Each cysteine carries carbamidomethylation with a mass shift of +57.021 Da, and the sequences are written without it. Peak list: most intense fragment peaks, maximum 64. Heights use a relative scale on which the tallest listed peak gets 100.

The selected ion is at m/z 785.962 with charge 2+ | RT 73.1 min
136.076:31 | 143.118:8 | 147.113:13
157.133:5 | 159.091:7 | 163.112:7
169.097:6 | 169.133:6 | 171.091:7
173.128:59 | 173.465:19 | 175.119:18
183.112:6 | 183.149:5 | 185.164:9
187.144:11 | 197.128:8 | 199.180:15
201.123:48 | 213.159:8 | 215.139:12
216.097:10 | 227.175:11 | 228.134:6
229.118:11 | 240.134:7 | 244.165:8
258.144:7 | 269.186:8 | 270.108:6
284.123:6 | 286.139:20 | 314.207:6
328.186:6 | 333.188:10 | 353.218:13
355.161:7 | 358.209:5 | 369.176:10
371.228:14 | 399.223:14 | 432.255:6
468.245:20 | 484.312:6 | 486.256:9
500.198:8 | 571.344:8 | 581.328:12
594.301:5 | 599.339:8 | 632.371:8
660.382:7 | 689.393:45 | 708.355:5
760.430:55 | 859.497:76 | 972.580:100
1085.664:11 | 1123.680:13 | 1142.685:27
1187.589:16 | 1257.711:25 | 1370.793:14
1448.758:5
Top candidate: TVLDGIIVAGSLVGTR
ID confidence: 99%
Modified residues: none; Matched intensity: 72%; Bonds covered: 12 of 15; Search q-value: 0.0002; Precursor neutral mass: 1569.909 Da
Ions assigned:
| m/z | ion |
|---|---|
| 173.128 | a2+ |
| 175.119 | y1+ |
| 183.112 | b2-H2O+ |
| 185.164 | internal VL-CO |
| 199.180 | internal II-CO |
| 201.123 | b2+ |
| 213.159 | internal VL |
| 216.097 | internal AGS |
| 227.175 | internal II |
| 228.134 | internal VAG |
| 229.118 | internal LD |
| 240.134 | internal GSL-H2O |
| 258.144 | internal GSL |
| 286.139 | internal LDG |
| 314.207 | b3+ |
| 328.186 | internal VLD |
| 333.188 | y3+ |
| 371.228 | internal LVGT |
| 399.223 | internal LDGI |
| 432.255 | y4+ |
| 468.245 | b5-H2O+ |
| 486.256 | b5+ |
| 571.344 | a6+ |
| 581.328 | b6-H2O+ |
| 599.339 | b6+ |
| 632.371 | y6+ |
| 689.393 | y7+ |
| 760.430 | y8+ |
| 859.497 | y9+ |
| 972.580 | y10+ |
| 1085.664 | y11+ |
| 1142.685 | y12+ |
| 1257.711 | y13+ |
| 1370.793 | y14+ |

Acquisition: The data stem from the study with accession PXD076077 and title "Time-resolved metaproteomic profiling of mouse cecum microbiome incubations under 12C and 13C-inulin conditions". Peptides were produced with trypsin as the protease. Mass spectrometer: Orbitrap Fusion. Fragmentation method: HCD.